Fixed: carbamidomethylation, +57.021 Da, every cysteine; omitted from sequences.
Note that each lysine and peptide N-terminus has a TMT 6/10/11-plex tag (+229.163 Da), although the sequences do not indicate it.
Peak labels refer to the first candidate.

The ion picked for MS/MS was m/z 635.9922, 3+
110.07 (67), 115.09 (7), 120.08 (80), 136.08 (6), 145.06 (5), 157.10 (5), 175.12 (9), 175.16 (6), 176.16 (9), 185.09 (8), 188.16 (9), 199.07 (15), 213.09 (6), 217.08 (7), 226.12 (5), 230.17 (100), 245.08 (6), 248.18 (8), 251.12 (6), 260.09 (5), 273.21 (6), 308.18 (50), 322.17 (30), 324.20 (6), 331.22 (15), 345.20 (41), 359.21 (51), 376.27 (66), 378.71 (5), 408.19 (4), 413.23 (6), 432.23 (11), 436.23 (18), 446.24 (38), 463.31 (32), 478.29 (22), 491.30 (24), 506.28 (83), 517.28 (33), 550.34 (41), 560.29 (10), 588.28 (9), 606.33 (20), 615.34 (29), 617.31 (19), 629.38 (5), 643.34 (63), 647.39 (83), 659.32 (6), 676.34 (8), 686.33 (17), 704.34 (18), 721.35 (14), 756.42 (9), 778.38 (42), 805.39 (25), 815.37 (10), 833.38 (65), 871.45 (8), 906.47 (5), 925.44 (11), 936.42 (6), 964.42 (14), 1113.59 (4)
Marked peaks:
230.17	whole tag
506.28	b2
647.39	y4
120.08	imm(F)
110.07	imm(H)
376.27	y1
643.34	b3
359.21	b1
550.34	y3
463.31	y2
322.17	b3++
615.34	a3
478.29	a2
436.23	b5++
199.07	internal-ES-H2O
331.22	a1
756.42	b4
185.09	internal-PS
871.45	b5
217.08	internal-ES
324.20	y4++
245.08	internal-N(deam)E
213.09	internal-DP
157.10	internal-PS-CO
629.38	y4-H2O
906.47	y7
145.06	internal-SG
260.09	internal-SGD
378.71	b4++
Ranking: {"EFHLN(deam)ESGDPSSK": "very strong, 99%"}
PTMs: deamidation on N5; Elemental formula: C77[13C]8H130N18[15N]2O29; Calculated mass: 1904.9522 Da; Precursor error: +1.4 ppm; Cleavages seen: 10 of 12; Neutral mass: 1904.955 Da; Order taken from the database: S7-D9

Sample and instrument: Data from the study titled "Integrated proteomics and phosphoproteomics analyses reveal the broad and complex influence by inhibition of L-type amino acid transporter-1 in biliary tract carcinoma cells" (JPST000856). Sample from Homo sapiens. The sample: strain: KKU-213; material: biliary tract cancer cells; extract: whole proteome. Cleaved with trypsin. MS used: Q Exactive.